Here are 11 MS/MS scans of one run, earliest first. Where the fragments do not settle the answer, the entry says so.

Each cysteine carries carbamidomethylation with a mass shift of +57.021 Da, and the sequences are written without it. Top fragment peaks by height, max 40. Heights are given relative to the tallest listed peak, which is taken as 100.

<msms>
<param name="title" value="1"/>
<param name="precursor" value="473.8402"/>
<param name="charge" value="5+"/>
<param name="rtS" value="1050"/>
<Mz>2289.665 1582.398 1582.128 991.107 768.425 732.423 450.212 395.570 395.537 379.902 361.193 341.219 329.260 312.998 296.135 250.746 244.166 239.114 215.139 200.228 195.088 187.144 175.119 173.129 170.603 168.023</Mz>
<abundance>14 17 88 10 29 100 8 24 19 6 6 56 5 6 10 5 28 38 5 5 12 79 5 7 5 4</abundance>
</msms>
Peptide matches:
1. THGATSTSTHGATSTAKPAASTPPK, 60%
2. something else, 40%
Observed mass: 2364.165 Da
Annotated peaks:
mz,ion
244.166,y2 +PK
341.219,y3 +P
768.425,y8
239.114,b2 +TH
296.135,b3 +G
450.212,b5-18

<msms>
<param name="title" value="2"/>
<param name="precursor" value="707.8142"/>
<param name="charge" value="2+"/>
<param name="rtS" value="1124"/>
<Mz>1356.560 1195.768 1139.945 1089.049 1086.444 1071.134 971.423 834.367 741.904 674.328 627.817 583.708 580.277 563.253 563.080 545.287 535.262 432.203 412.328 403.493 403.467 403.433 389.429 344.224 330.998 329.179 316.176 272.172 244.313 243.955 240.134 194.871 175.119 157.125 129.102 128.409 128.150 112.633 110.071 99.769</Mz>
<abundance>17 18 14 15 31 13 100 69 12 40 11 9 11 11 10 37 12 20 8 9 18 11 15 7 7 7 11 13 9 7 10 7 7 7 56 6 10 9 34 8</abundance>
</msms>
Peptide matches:
1. EKADHCELCPR, 99%
Chemical formula: C56H91N19O20S2
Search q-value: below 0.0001
Organism: Schistosoma mansoni
Observed mass: 1413.614 Da
Annotated peaks:
mz,ion
175.119,y1 +R
272.172,y2 +P
432.203,y3 +C
545.287,y4 +L
674.328,y5 +E
834.367,y6 +C
971.423,y7 +H
1086.444,y8 +D
329.179,b3 +EKA
240.134,b2-18
563.253,b5-18
110.071,immonium H

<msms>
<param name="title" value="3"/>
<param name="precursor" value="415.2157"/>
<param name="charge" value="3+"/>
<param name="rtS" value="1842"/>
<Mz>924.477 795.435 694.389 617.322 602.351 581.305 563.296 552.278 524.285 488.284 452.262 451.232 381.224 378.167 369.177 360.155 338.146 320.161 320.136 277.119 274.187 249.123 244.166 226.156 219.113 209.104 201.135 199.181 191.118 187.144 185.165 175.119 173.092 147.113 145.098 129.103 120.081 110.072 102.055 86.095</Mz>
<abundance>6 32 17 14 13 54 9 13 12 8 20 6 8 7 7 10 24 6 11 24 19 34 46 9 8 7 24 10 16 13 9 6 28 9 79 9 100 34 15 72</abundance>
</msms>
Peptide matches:
1. TAFETIEAHPK, 99%
Chemical formula: C56H86N14O18
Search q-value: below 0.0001
Observed mass: 1242.625 Da
Annotated peaks:
mz,ion
147.113,y1 +K
244.166,y2 +P
381.224,y3 +H
191.118,y3^2+
452.262,y4 +A
581.305,y5 +E
694.389,y6 +I
795.435,y7 +T
924.477,y8 +E
173.092,b2 +TA
320.161,b3 +F
129.103,y1-18
226.156,y2-18
563.296,y5-18
145.098,a2
209.104,int AH
219.113,int AF
249.123,int FE-28
277.119,int FE
320.136,int EAH-18
338.146,int EAH
360.155,int FET-18
378.167,int FET
451.232,int IEAH
86.095,immonium L/I
102.055,immonium E
110.072,immonium H
120.081,immonium F

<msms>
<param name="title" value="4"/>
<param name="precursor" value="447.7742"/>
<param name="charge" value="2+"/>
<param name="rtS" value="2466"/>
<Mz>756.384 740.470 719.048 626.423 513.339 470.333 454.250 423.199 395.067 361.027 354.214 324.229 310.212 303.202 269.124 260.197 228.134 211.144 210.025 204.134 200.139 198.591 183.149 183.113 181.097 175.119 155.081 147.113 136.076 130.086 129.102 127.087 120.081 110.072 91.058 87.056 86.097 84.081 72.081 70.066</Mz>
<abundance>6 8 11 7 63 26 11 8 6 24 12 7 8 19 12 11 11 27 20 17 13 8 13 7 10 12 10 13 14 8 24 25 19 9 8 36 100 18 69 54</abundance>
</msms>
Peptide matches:
1. GPNIPLVGK, 99%
Chemical formula: C41H71N11O11
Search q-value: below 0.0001
Organism: Schistosoma mansoni
Observed mass: 893.534 Da
Annotated peaks:
mz,ion
147.113,y1 +K
204.134,y2 +G
303.202,y3 +V
513.339,y5 +PL
626.423,y6 +I
740.470,y7 +N
155.081,b2 +GP
269.124,b3 +N
129.102,y1-18
130.086,y1-17
127.087,a2
183.149,int IP-28
200.139,int NI-28
211.144,int IP
228.134,int NI
310.212,int PLV
324.229,int IPL
70.066,immonium P
72.081,immonium V
84.081,immonium K-17
86.097,immonium L/I
87.056,immonium N

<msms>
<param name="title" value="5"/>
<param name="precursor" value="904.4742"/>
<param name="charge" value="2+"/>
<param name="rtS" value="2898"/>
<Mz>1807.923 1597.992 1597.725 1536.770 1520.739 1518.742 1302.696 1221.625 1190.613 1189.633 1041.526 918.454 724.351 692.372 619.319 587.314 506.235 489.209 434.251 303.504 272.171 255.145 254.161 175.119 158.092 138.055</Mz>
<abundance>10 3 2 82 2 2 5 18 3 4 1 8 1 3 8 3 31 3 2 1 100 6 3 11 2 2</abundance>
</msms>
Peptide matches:
1. RAYDIPPPPVDISDPR, 90%
Chemical formula: C81H126N22O25
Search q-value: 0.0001
Organism: Schistosoma mansoni
Observed mass: 1806.934 Da
Annotated peaks:
mz,ion
175.119,y1 +R
272.171,y2 +P
587.314,y5 +ISD
1302.696,y12
506.235,b4
619.319,b5 +I
1221.625,b11
1536.770,b14 +ISD
158.092,y1-17
254.161,y2-18
255.145,y2-17
489.209,b4-17
1807.923,precursor

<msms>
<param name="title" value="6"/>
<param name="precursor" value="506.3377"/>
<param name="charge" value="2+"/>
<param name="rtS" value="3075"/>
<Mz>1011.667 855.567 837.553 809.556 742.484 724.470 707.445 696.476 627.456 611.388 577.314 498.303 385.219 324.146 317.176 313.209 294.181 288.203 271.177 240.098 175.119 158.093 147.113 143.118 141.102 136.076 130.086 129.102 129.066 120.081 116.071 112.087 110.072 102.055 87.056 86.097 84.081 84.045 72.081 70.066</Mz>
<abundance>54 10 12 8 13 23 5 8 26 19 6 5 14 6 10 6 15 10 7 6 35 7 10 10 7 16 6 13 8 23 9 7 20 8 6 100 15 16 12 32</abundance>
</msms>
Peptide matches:
1. RLDIIILR, 99%
Chemical formula: C46H86N14O11
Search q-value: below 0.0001
Observed mass: 1010.661 Da
Annotated peaks:
mz,ion
175.119,y1 +R
288.203,y2 +L
627.456,y5 +III
742.484,y6 +D
855.567,y7 +L
385.219,b3 +RLD
498.303,b4 +I
611.388,b5 +I
724.470,b6 +I
837.553,b7 +L
158.093,y1-17
271.177,y2-17
707.445,b6-17
696.476,a6
809.556,a7
1011.667,precursor
86.097,immonium L/I
112.087,immonium R-17

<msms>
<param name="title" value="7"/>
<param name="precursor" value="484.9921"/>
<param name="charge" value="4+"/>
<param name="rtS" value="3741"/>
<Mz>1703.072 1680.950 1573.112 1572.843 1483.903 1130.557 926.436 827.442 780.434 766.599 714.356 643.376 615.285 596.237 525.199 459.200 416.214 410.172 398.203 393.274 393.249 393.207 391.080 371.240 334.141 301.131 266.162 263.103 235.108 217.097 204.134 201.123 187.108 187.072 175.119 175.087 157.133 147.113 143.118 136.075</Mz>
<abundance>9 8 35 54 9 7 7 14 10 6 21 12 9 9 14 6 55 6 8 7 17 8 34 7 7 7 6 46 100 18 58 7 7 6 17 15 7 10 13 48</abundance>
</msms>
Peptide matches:
1. DFFDAVIADYHKVPDGK, 99%
Chemical formula: C90H129N21O27
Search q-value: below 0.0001
Observed mass: 1935.939 Da
Annotated peaks:
mz,ion
147.113,y1 +K
204.134,y2 +G
416.214,y4 +PD
643.376,y6 +KV
780.434,y7 +H
263.103,b2 +DF
410.172,b3 +F
525.199,b4 +D
596.237,b5 +A
187.108,y2-17
398.203,y4-18
235.108,a2
187.072,int DA
266.162,int HK
301.131,int YH
334.141,int FDA
136.075,immonium Y

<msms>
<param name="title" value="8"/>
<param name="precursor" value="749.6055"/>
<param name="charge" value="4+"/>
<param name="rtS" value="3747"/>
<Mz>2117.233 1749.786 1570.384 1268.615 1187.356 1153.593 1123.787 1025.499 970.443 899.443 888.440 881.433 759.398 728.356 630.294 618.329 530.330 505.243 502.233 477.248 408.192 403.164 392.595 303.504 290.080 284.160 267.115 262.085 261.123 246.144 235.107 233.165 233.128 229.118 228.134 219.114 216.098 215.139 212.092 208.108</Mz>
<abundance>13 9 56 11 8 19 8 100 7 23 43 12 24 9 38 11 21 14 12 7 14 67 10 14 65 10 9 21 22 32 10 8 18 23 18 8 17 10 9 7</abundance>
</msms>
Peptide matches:
1. CELVQPPYFIYMGEDKHENDELIR, 90%
Chemical formula: C133H199N33O42S2
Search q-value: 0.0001
Organism: Schistosoma mansoni
Observed mass: 2994.393 Da
Annotated peaks:
mz,ion
530.330,y4
759.398,y6 +ND
888.440,y7 +E
1025.499,y8 +H
1153.593,y9 +K
1268.615,y10 +D
290.080,b2 +CE
403.164,b3 +L
502.233,b4 +V
630.294,b5 +Q
262.085,a2
228.134,int VQ
233.128,int PY-28
261.123,int PY
408.192,int PYF
505.243,int PPYF
618.329,int PPYFI

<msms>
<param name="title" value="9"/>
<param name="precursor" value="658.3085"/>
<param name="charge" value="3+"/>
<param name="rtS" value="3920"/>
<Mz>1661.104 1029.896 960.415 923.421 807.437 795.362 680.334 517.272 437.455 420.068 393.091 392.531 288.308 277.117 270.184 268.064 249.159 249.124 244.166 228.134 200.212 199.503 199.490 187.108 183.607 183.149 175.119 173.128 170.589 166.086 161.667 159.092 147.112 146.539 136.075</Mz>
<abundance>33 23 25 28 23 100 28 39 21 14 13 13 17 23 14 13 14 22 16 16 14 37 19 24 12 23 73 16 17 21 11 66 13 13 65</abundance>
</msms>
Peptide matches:
1. FEWSVASATAQDYLNDR, 90%
Chemical formula: C87H125N23O30
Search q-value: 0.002
Observed mass: 1971.904 Da
Annotated peaks:
mz,ion
175.119,y1 +R
517.272,y4 +LND
680.334,y5 +Y
795.362,y6 +D
923.421,y7 +Q
277.117,b2 +FE
249.124,a2
187.108,int SV
228.134,int LN
136.075,immonium Y
159.092,immonium W

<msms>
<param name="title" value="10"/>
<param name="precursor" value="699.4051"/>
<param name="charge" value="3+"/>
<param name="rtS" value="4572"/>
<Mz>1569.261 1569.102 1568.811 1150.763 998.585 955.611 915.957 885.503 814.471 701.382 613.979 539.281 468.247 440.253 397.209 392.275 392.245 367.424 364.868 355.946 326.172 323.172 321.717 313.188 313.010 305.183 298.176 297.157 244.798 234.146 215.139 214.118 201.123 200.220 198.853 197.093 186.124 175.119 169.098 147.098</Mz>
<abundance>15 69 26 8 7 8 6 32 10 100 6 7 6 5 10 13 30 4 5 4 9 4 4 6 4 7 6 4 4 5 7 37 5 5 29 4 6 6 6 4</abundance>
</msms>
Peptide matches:
1. VNVTAAITLTNLAIPDLAASK, 90%
Chemical formula: C93H162N24O30
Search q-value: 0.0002
Observed mass: 2095.193 Da
Annotated peaks:
mz,ion
234.146,y2 +SK
305.183,y3 +A
701.382,y7
814.471,y8 +I
885.503,y9 +A
998.585,y10 +L
214.118,b2 +VN
313.188,b3 +V
197.093,b2-17
397.209,b4-17
468.247,b5-17
539.281,b6-17
186.124,a2
201.123,int VT
215.139,int IT
326.172,int IPD

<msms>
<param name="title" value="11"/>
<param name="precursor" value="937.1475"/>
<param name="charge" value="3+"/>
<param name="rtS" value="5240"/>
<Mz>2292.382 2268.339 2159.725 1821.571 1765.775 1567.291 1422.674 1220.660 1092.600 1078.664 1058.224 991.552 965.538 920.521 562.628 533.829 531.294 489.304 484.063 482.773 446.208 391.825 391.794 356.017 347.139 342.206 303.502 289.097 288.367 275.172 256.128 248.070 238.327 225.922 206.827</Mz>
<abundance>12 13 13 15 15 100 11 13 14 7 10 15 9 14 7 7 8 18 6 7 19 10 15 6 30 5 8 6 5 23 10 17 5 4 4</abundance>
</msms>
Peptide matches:
1. SCVVVSGATTAIEIAEQQFTEVTIGAK, 60%
2. something else, 40%
Observed mass: 2808.421 Da
Annotated peaks:
mz,ion
275.172,y3 +GAK
489.304,y5 +TI
965.538,y9
248.070,b2 +SC
347.139,b3 +V
446.208,b4 +V

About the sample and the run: Biological source: Schistosoma mansoni. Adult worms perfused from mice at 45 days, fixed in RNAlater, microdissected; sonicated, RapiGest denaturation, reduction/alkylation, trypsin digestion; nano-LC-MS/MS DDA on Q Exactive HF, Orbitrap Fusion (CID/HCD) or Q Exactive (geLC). Experimental condition: material: esophageal fragment; time: adult, 45 days after mouse infection. Proteins were cut into peptides with trypsin.